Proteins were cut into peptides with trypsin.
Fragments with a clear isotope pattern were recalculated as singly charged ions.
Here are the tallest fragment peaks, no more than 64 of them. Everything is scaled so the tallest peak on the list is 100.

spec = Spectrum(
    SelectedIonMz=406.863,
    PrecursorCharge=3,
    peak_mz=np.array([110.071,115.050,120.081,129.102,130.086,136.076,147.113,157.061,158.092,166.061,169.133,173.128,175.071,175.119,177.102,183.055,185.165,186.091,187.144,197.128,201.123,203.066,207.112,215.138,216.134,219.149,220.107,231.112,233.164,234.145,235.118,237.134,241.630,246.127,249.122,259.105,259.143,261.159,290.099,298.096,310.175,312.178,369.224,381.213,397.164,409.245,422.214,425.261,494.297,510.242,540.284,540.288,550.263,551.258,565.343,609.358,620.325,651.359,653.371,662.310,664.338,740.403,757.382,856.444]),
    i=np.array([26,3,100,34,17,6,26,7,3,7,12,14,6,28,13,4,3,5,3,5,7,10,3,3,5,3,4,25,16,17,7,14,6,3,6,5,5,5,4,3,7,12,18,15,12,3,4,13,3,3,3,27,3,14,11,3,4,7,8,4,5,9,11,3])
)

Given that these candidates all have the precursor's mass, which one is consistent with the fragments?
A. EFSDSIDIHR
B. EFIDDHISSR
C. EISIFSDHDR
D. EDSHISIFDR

Answer: A (EFSDSIDIHR).

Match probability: 0.99
Ions assigned:
110.07	immonium H
120.08	immonium F
158.09	y1-17
175.12	y1
249.12	a2
259.11	b2-18
290.10	SDS internal
312.18	y2
425.26	y3
540.29	y4
653.37	y5
740.40	y6